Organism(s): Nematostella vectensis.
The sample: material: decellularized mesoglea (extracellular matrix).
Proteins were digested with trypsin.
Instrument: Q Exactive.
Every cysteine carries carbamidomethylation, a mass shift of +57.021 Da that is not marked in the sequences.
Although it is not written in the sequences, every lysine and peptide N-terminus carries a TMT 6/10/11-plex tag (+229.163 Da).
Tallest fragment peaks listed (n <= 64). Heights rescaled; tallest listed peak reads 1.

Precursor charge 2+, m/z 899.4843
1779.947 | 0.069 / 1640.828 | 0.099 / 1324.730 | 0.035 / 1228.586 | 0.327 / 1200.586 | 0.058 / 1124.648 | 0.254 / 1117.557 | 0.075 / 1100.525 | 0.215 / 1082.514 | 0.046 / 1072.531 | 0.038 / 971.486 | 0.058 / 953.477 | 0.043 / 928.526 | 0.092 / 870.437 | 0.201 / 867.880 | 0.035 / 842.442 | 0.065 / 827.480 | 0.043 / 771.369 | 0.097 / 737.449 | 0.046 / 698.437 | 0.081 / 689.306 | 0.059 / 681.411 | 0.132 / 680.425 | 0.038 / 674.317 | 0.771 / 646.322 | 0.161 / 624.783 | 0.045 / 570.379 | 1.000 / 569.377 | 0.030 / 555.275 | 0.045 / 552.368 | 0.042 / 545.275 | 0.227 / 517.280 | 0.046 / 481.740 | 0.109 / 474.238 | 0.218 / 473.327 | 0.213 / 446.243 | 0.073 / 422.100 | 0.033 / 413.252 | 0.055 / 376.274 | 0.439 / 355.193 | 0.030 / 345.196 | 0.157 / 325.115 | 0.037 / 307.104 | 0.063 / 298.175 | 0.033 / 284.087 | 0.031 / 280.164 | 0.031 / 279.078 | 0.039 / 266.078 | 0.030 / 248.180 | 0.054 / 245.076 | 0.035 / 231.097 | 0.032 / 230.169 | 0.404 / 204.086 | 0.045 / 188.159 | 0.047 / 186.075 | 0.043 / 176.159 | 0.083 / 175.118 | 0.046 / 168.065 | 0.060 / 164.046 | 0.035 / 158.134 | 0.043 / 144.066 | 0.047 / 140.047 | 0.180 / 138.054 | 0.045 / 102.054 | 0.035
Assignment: DEAEPVTEQPPK, 99%
Elemental formula: C73[13C]8H130N16[15N]2O27
Calculated mass: 1796.9562 Da
Bonds covered: 11 of 11
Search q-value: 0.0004
From protein: Enoyl reductase (ER) domain-containing protein (NEMVEDRAFT_v1g86996, A7RMP3)
Residues: 19-30
Species: Nematostella vectensis
Order taken from the database: none
Assignments: 376.274 (y1), 473.327 (y2), 570.379 (y3), 698.437 (y4), 827.480 (y5), 928.526 (y6), 1124.648 (y8), 1324.730 (y10), 345.196 (b1), 474.238 (b2), 545.275 (b3), 674.317 (b4), 771.369 (b5), 870.437 (b6), 971.486 (b7), 1100.525 (b8), 1228.586 (b9), 552.368 (y3-H2O), 680.425 (y4-H2O), 681.411 (y4-NH3), 953.477 (b7-H2O), 1082.514 (b8-H2O), 446.243 (a2), 517.280 (a3), 646.322 (a4), 842.442 (a6), 1072.531 (a8), 1200.586 (a9), 231.097 (int TE), 280.164 (int PVT-H2O), 298.175 (int PVT), 555.275 (int PVTEQ), 102.054 (imm(E)), 230.169 (cleaved tag)